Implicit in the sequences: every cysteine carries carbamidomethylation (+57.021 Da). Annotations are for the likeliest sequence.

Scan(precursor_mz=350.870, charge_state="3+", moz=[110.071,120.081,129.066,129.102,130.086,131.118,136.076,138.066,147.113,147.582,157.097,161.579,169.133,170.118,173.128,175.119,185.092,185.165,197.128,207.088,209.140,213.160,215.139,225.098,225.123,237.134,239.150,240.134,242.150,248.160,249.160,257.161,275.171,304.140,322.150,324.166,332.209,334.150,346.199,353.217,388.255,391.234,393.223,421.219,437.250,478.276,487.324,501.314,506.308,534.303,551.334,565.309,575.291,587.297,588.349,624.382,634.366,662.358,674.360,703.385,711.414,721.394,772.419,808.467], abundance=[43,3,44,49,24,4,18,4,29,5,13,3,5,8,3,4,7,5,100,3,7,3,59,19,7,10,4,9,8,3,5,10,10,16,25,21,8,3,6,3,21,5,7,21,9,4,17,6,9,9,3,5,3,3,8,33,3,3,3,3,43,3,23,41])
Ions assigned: 147.113 (y1) | 275.171 (y2) | 388.255 (y3) | 487.324 (y4) | 624.382 (y5) | 711.414 (y6) | 808.467 (y7) | 129.102 (y1-18) | 130.086 (y1-17) | 257.161 (y2-18) | 225.123 (b2-18) | 215.139 (a2) | 304.140 (internal-PSH-18) | 322.150 (internal-PSH) | 324.166 (internal-SHV) | 421.219 (internal-PSHV) | 437.250 (internal-SHVL) | 478.276 (internal-HVLQ) | 534.303 (internal-PSHVL) | 662.358 (internal-PSHVLQ) | 110.071 (imm. H)
First choice: EIPSHVLQK, 0.99
Mods: none
Elemental formula: C47H79N13O14
Backbone bonds with an ion: 7 of 8
Neutral mass: 1049.588 Da

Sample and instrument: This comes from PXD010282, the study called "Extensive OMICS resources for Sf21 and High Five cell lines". The study's record names Spodoptera frugiperda and Trichoplusia ni. Sample details: strain: Sf21; material: cells; extract: tryptic peptides, high pH reversed-phase prefractionated; method: MaxQuant Andromeda peak list, HCD FTMS. Proteins were digested with trypsin. Fragments with a clear isotope pattern were recalculated as singly charged ions.